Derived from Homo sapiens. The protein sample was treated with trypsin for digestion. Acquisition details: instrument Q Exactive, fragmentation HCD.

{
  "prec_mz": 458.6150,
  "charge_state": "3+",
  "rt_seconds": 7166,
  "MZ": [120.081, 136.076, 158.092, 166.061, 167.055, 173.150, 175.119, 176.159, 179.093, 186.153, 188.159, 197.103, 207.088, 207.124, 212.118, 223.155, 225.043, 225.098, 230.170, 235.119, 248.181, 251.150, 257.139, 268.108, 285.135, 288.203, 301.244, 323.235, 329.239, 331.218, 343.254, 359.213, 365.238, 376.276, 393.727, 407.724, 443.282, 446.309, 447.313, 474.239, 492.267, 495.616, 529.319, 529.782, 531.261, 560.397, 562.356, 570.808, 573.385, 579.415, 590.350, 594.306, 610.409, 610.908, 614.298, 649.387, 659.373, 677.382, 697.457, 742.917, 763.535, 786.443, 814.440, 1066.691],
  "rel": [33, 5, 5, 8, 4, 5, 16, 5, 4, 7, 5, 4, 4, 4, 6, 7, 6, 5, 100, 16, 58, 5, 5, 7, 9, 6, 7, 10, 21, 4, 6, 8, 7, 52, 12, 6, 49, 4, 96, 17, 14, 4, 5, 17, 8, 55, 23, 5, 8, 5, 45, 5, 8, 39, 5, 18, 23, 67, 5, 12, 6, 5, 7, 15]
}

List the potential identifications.
[+229.1629]-VNFSHLAK[+229.1629]
Assignment confidence: 0.99

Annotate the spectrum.
F immonium at 120.081; int SH-CO at 197.103; int SH-H2O at 207.088; int HL-CO at 223.155; int SH at 225.098; cleaved tag at 230.170; int HL at 251.150; a1 at 301.244; b1 at 329.239; y1 at 376.276; b5++ at 407.724; b2 at 443.282; y2 at 447.313; y3 at 560.397; a3 at 562.356; b3 at 590.350; a4 at 649.387; b4-H2O at 659.373; b4 at 677.382; y4 at 697.457; a5 at 786.443; b5 at 814.440

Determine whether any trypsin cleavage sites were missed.
None present.

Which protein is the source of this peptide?
Inhibitor of nuclear factor kappa-B kinase subunit epsilon (IKBKE, Q14164), residues 579 to 586.

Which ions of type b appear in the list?
b1, b2, b3, b4 and b5.

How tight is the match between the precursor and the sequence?
m/z calculated: 458.6150. Resulting error: -0.1 ppm.